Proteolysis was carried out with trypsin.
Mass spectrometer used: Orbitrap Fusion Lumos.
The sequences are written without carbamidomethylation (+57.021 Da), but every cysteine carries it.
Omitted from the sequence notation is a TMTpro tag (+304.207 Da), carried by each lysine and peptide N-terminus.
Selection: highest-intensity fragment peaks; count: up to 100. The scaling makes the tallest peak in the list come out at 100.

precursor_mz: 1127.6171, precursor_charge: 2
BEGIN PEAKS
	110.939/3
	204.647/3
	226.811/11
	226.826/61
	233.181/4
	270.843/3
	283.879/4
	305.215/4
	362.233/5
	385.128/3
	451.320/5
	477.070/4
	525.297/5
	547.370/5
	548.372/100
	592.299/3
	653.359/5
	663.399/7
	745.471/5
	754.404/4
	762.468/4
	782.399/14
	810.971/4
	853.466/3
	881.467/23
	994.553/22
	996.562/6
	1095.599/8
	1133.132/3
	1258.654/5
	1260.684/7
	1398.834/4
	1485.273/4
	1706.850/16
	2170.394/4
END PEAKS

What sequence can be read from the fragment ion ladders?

The precursor ion (m/z 1127.6171, charge 2+) has a neutral mass of 2253.220 Da.

Take water plus a proton (19.018) as the start and read the y series from the C-terminus:
y1 451.320: +432.302 = K(+304.21)
y2 548.372: +97.052 = P
y3 663.399: +115.027 = D
y4 762.468: +99.069 = V
y6 996.562: +234.094 = tentatively A + Y, or F + S, or H + P, order unknown
y8 1260.684: +264.122 = tentatively T + Y, order unknown
The whole peptide (MH+) lies 993.54 above the last y ion, matching a gap, not read here

Starting from a proton (1.007), the b series reads from the N-terminus:
b1 362.233: +361.226 = G with the terminal +304.21
b2 525.297: +163.064 = Y
b3 653.359: +128.062 = Q
b4 782.399: +129.040 = E
b5 881.467: +99.068 = V
b6 994.553: +113.086 = L/I
b7 1095.599: +101.046 = T
b8 1258.654: +163.055 = Y
b ion 1706.850: +448.196 = a gap, not read here
Mass difference, last b ion to MH+ minus H2O: 529.37 = tentatively K(+304.21) + P, order unknown

Sequence with mass gaps: GYQEVLTY{234.094}VDPK. Any L could be I.

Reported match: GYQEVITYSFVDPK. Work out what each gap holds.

- SF: calculated 234.100, observed 234.094
The whole peptide comes to 2253.218 Da, against 2253.220 measured.

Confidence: confident
Peak labels: cleaved tag at 305.215, b1 at 362.233, y1 at 451.320, b2 at 525.297, y2 at 548.372, b3 at 653.359, y3 at 663.399, a4 at 754.404, y4 at 762.468, b4 at 782.399, a5 at 853.466, b5 at 881.467, b6 at 994.553, y6 at 996.562, b7 at 1095.599, b8 at 1258.654, y8 at 1260.684, b12 at 1706.850